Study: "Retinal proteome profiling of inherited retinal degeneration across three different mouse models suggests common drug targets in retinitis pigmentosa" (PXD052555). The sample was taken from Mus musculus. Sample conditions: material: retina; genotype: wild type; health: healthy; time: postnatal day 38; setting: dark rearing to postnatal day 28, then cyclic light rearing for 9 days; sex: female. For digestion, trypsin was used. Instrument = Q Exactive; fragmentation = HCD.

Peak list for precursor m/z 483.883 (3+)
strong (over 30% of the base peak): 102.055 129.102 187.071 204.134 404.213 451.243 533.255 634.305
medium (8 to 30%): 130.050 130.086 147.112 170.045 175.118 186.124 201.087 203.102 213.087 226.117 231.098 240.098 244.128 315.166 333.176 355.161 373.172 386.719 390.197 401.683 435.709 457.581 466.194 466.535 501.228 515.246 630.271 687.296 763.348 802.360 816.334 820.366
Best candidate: KDEQEGETEAEGK [very strong, 99%]
Mods: none
Elemental formula: C57H92N16O28
Monoisotopic mass: 1448.6267 Da
Explained intensity: 82%
Backbone bonds with an ion: 11 of 12
From protein: Sodium/potassium/calcium exchanger 1 (Slc24a1, Q91WD8)
Observed mass: 1448.627 Da
Fragment assignments:
102.055 E immonium
129.102 y1-18
130.086 y1-17
147.112 y1
186.124 y2-18
187.071 EG internal
201.087 EA internal
203.102 ET-28 internal
204.134 y2
213.087 ET-18 internal
226.117 b2-18
231.098 ET internal
244.128 b2
315.166 y3-18
333.176 y3
355.161 b3-18
373.172 b3
401.683 y8-18^2
404.213 y4
501.228 b4
515.246 y5-18
533.255 y5
630.271 b5
634.305 y6
687.296 b6
763.348 y7
802.360 y8-18
816.334 b7
820.366 y8